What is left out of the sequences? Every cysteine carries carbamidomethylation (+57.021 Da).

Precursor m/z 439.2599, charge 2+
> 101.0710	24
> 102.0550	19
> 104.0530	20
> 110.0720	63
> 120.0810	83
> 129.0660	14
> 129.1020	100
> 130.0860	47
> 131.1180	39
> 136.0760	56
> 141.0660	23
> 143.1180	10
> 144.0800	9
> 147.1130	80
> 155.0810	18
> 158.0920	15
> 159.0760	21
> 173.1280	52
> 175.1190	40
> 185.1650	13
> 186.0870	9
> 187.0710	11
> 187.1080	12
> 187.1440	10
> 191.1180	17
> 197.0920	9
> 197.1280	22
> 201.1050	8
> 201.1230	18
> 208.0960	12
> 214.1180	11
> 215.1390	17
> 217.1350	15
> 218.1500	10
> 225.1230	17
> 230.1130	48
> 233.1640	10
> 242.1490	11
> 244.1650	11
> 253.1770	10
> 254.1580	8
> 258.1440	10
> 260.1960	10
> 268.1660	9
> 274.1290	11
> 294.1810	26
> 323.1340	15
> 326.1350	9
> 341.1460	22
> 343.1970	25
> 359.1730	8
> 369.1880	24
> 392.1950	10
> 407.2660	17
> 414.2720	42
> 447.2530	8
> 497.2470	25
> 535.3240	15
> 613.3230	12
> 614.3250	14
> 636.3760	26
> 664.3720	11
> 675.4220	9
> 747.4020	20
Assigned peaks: 101.0710 [Imm-Q], 120.0810 [Imm-F], 129.1020 [y1-H2O], 130.0860 [y1-NH3], 147.1130 [y1], 225.1230 [b2-NH3], 242.1490 [b2], 268.1660 [y4²⁺], 294.1810 [y2], 343.1970 [b3], 407.2660 [y3], 535.3240 [y4], 636.3760 [y5], 747.4020 [y6-NH3]
Suggested sequence: LQTQLFK
Estimated confidence: 99%
Modified residues: none | Elemental formula: C41H68N10O11 | Monoisotopic mass: 876.5069 Da | Precursor error: -1.9 ppm | Explained intensity: 35% | Bond coverage: 5 of 6 | Residues the ladder does not order: L1-Q2

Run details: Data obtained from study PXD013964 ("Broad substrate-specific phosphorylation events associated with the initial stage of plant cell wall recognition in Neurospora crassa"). Species sampled: Neurospora crassa. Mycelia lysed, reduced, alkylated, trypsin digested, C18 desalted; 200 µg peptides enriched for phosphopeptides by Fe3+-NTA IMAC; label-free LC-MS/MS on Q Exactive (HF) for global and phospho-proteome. Recorded for this sample: strain: FGSC 2489; genotype: wild type; medium: Vogel's salts, pre-grown on 2% sucrose; treatment: glucomannodextrins; dose: 2 mM; time: 2 minute. The proteins were cleaved with trypsin.